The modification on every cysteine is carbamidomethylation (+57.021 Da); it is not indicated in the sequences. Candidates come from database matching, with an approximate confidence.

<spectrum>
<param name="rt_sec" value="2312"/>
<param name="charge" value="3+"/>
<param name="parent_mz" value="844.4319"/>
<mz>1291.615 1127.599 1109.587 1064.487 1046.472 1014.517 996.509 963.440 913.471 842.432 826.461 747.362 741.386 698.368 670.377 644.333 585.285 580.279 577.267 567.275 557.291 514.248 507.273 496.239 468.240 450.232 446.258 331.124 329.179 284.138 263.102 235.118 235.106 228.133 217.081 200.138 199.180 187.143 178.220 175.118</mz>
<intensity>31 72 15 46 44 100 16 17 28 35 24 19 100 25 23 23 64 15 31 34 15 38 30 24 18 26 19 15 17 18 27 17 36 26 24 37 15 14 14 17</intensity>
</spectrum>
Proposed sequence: DFAKN(deam)GISETINILTATPHSSSVK
Assignment confidence: 95%
Alternatives: none close
Formula: C110H179N29O39; Calculated monoisotopic mass: 2530.2915 Da; Precursor mass error: -7.0 ppm; Explained intensity: 64%; Bonds covered: 12 of 23; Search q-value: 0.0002; Source protein: Pyridoxal-dependent decarboxylase (Fjoh_1514, A5FJS8); Species: Flavobacterium johnsoniae; Neutral mass: 2530.274 Da; Order not shown by the fragments: D1-F2, A3-I7, S8-E9, I11-N12, S20-K24
Ions assigned: y7 = 741.386, y10 = 1014.517, y11 = 1127.599, b10 = 1064.487, b10-H2O = 1046.472, internal-AK = 200.138, a2 = 235.106, y8 = 842.432, b12 = 1291.615, y5 = 507.273, y9 = 913.471, b2 = 263.102, internal-IN = 228.133, internal-SE = 217.081, y6 = 644.333, b7 = 747.362, internal-PH = 235.118, internal-TIN = 329.179, b9 = 963.440, y10-H2O = 996.509, b11-H2O(2+) = 580.279, y11-H2O = 1109.587

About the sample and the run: This sample is of Flavobacterium johnsoniae UW101 origin. Recorded for this sample: strain: UW101; material: soluble fraction; extract: SDS-PAGE gel bands, trypsin digest. Protease used: trypsin. These spectra were measured on Orbitrap Fusion Lumos.